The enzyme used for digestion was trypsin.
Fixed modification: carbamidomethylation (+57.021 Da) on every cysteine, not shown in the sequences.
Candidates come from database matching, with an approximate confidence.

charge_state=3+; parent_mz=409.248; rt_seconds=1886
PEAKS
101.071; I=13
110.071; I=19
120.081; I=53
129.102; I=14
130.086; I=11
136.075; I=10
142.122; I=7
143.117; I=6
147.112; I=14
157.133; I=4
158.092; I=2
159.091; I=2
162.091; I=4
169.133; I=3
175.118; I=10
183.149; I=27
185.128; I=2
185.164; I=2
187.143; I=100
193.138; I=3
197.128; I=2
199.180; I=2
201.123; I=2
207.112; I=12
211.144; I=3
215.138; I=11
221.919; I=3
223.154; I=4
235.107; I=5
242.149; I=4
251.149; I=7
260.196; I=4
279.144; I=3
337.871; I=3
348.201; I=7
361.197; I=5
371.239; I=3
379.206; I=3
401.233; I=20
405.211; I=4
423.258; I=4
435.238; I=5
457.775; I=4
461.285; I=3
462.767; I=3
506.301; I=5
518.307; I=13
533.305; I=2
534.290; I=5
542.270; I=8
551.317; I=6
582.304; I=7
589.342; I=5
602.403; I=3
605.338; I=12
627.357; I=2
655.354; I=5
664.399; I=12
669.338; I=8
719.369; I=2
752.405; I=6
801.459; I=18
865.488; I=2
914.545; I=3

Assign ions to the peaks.
y1: 147.112
y2: 260.196
y3: 423.258
y4: 551.317
y5: 664.399
y6: 801.459
y6^2: 401.233
y7: 914.545
y7^2: 457.775
y8^2: 506.301
y8^3: 337.871
b2: 215.138
y1-H2O: 129.102
y1-NH3: 130.086
y4-H2O: 533.305
y4-NH3: 534.290
b2-H2O: 197.128
a2: 187.143
int IP-CO: 183.149
int IP: 211.144
int IH-CO: 223.154
int IQ: 242.149
int IH: 251.149
int PIH: 348.201
int HIQ: 379.206
int IQY: 405.211
int IPIH: 461.285
int HIQY: 542.270
int PIHIQ: 589.342
int PIHIQY: 752.405
Q immonium: 101.071
H immonium: 110.071
Y immonium: 136.075

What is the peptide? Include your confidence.
TIPIHIQYLK
Conf.: 99%